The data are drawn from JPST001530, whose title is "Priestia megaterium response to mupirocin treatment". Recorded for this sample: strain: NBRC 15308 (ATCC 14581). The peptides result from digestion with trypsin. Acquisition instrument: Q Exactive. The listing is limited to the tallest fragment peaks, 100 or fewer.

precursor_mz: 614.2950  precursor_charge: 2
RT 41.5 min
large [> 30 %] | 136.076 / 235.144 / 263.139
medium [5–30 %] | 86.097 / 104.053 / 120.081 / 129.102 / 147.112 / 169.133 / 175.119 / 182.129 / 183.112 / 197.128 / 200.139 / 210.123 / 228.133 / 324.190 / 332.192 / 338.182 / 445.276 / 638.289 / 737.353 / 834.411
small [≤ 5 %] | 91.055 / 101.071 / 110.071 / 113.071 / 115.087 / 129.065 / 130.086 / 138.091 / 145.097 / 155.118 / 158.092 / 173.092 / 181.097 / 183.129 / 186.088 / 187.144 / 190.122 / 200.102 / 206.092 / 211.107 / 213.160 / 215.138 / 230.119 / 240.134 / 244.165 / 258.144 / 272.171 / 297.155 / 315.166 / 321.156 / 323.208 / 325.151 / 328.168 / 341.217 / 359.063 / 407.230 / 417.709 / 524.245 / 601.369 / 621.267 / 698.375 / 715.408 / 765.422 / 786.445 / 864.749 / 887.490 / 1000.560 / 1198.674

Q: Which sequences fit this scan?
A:
* YVMPVNGEYR: 99%

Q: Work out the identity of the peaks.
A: a2 (235.144), imm. Y (136.076), b2 (263.139), y7 (834.411), PV-28 internal (169.133), y5 (638.289), y2 (338.182), PV internal (197.128), imm. M (104.053), y6 (737.353), y1 (175.119), y7^2+ (417.709), y4 (524.245), y2-17 (321.156), y1-17 (158.092), y5-17 (621.267), VMP internal (328.168)
Likely co-fragmented peptide: QVLTANGVLGQK (2+, m/z 614.36): y1 (147.112), b2 (228.133), y3 (332.192), b3 (341.217), y4 (445.276), y6 (601.369), y7 (715.408), y8 (786.445), y9 (887.490)